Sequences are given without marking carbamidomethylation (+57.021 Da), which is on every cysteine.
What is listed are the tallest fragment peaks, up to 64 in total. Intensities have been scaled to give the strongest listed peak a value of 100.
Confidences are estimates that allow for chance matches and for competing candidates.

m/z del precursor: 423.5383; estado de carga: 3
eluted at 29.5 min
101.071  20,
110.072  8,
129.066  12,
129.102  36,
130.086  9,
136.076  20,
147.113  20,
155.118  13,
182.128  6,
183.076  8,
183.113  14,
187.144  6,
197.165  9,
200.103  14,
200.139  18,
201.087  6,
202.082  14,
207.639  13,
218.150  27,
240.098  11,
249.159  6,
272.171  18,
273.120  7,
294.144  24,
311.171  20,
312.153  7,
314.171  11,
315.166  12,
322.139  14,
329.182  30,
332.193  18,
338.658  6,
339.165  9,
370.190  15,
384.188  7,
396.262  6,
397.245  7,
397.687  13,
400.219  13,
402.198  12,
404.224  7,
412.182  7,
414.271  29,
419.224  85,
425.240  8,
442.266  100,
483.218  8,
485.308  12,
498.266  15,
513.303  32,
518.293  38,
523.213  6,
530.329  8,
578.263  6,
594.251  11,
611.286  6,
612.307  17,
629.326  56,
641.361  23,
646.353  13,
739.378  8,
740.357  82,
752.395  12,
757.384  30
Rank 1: LYNEHNPEPR
Certainty: fairly confident, 90%
Mods: none
Molecular formula: C55H81N17O18
Monoisotopic mass: 1267.5945 Da
Error: -1.2 ppm
Explained intensity: 8%
Source protein: Glutathione peroxidase (PBR_0431, D8DUF1)
Measured neutral mass: 1267.593 Da
Residues whose order the peaks leave open: Y2-H5, P7-E8, P9-R10
Peak assignments: 110.072 is imm(H), 136.076 is imm(Y), 249.159 is a2, 272.171 is y2, 384.188 is y3-NH3, 498.266 is y4, 578.263 is y9(2+), 612.307 is y5

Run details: The sample analysed here came from Segatella baroniae B14. Protein extraction, SDS-PAGE, in-gel tryptic digest, STAGE tips; nano-LC (C18, 110 min gradient) on Q Exactive HF-X, label-free quantification with MaxQuant. Sample conditions: strain: B14; material: cells; medium: M2-B. Proteolysis: trypsin. The experiment used HCD for fragmentation.